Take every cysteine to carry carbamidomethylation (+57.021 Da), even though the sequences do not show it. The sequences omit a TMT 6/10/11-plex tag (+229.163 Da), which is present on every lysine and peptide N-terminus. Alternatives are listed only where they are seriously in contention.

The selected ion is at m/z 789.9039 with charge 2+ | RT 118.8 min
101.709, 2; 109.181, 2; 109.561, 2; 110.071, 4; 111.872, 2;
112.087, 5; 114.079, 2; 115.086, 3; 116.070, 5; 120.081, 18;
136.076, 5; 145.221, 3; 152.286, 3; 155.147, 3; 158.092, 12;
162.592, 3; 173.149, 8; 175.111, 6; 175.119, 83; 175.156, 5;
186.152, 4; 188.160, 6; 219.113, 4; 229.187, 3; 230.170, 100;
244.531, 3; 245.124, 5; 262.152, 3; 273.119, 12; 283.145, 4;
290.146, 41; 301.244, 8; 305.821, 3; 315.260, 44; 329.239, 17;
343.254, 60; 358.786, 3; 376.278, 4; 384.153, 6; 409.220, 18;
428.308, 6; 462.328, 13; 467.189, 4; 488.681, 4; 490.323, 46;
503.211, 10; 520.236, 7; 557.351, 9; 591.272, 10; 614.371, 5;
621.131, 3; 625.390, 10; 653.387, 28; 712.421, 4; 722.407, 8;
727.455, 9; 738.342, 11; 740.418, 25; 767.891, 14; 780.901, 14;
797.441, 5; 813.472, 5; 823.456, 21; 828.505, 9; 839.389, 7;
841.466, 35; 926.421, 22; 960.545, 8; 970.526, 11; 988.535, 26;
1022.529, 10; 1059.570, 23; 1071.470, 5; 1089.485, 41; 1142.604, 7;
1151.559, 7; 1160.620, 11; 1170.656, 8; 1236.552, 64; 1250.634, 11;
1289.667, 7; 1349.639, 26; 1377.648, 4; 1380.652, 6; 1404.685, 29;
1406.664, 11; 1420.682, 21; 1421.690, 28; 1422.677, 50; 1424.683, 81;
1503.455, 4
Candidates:
- LFYSTFATEDR, probability 0.99
Monoisotopic mass: 1577.7929 Da | Error: +0.2 ppm | Matched intensity: 65% | Cleavages seen: 10 of 10 | From protein: Enoyl-CoA hydratase, mitochondrial (A0ABI7X9J1) | Location: 486-496 | Protein's organism: Felis catus | Neutral mass: 1577.793 Da
Fragment assignments:
230.170: whole tag
175.119: y1
1236.552: y10
343.254: b1
490.323: b2
315.260: a1
1089.485: y9
290.146: y2
841.466: b5
1404.685: b10
653.387: b3
988.535: b6
740.418: b4
1059.570: b7
926.421: y8
823.456: b5-H2O
120.081: immonium F
780.901: precursor-H2O 2+
462.328: a2
273.119: y2-NH3
158.092: y1-NH3
970.526: b6-H2O
738.342: y6
1160.620: b8
625.390: a3
503.211: y4-NH3
591.272: y5
722.407: b4-H2O
960.545: a6
1289.667: b9
1142.604: b8-H2O
520.236: y4
839.389: y7
112.087: immonium R-NH3
813.472: a5
136.076: immonium Y
1071.470: y9-H2O
219.113: internal FA
712.421: a4
Probable second peptide in the scan: VVEGLTINDFSR/2 at m/z 789.94, with y2 262.152, y3 409.220, b2 428.308, b3 557.351, b4 614.371, b5 727.455, b6 828.505, y9 1022.529, b9 1170.656, y11 1250.634

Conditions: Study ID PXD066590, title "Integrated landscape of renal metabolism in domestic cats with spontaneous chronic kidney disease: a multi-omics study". Organism: Felis catus. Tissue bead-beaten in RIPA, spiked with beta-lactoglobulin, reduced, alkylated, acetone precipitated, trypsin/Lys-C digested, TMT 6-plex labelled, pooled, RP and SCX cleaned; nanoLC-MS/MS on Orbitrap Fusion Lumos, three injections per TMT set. Conditions of this sample: material: kidney medulla. Protease for the digest: trypsin. Measurements were performed with Orbitrap Fusion Lumos as the instrument.